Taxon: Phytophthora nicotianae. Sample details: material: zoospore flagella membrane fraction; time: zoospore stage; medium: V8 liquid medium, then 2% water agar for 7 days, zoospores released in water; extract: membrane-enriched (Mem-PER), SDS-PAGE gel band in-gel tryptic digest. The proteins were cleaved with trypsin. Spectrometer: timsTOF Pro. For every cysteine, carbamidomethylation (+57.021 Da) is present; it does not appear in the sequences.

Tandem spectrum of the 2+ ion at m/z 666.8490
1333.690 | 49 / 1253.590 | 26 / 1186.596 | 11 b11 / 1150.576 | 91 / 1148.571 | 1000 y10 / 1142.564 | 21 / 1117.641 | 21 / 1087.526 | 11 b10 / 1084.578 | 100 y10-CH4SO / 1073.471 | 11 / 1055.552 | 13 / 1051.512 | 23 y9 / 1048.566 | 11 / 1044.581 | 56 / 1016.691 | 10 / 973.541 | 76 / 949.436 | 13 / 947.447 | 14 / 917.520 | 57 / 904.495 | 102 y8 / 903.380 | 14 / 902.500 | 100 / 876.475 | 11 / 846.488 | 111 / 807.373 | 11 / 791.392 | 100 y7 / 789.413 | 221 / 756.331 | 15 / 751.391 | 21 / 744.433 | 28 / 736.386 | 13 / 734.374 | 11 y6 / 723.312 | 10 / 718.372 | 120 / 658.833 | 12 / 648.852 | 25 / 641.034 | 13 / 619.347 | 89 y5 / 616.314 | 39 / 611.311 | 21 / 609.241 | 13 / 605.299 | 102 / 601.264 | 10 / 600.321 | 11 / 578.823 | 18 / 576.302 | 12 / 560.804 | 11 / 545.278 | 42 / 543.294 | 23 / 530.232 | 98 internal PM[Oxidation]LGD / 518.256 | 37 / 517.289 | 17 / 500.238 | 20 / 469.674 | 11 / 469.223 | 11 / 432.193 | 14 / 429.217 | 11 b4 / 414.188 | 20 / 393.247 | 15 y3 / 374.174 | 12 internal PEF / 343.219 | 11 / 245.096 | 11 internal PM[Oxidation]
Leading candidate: LAPM[Oxidation]LGDPEFVK
Estimated confidence: very strong
PTMs: oxidation on M4
Precursor mass error: +2.9 ppm
Intensity explained: 49%
Cleavages seen: 9 of 11
Observed mass: 1331.683 Da